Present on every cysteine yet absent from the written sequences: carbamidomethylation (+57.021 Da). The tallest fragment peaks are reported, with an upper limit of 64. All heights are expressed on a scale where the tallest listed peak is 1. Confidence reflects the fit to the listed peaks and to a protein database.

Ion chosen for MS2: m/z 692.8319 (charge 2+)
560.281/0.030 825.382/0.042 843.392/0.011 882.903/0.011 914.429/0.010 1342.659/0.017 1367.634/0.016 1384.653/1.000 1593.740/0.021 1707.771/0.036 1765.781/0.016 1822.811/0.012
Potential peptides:
#1 GRQEAGPEPSGSGR	60%
#2 none of these	40%
Labelled peaks: y6 = 560.281, b8 = 825.382, y9 = 843.392, y10 = 914.429, precursor = 1384.653

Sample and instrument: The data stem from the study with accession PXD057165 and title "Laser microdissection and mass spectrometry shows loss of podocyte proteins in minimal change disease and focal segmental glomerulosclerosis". Biological source: Homo sapiens. Experimental condition: material: kidney glomeruli (laser-microdissected, FFPE biopsy); clinical group: primary focal segmental glomerulosclerosis. The proteins were cleaved with trypsin. Note that the instrument was Q Exactive.